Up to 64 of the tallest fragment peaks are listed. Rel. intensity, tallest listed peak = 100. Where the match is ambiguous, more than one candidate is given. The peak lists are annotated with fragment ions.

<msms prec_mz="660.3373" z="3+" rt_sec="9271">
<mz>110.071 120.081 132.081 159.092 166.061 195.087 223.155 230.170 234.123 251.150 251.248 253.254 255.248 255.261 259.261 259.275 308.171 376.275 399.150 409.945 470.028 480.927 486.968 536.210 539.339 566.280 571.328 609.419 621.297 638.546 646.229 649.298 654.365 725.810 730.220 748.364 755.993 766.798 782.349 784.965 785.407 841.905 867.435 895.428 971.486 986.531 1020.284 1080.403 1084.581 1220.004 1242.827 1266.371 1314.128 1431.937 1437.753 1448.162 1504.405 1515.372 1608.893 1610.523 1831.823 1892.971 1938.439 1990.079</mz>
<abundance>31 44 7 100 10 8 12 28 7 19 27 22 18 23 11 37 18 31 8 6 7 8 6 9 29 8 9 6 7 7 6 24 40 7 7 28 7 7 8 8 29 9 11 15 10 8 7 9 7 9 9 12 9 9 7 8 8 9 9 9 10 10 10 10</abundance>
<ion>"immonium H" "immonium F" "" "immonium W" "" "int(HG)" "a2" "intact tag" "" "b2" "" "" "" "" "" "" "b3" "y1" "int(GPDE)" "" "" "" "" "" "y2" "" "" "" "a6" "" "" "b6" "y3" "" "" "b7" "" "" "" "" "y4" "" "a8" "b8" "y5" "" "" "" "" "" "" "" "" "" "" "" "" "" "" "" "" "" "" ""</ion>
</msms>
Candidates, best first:
1. LHGPDEVFIWMDYK(+229.16) (prob. 0.99)
PTMs: a TMT 6/10/11-plex tag on K14; Chemical formula: C91[13C]4H136N19[15N]O24S; Calculated monoisotopic mass: 1977.9862 Da; Precursor error: +2.0 ppm; Matched intensity: 52%; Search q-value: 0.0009; Protein: Retinol-binding protein 4 (MGAL_10B023796, A0A8B6BQI5); Residues: 489-502

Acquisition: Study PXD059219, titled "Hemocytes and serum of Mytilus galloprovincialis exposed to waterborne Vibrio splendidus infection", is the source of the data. Source species: Mytilus galloprovincialis. For digestion, trypsin was used. Measurements were performed with LTQ Orbitrap Elite as the instrument.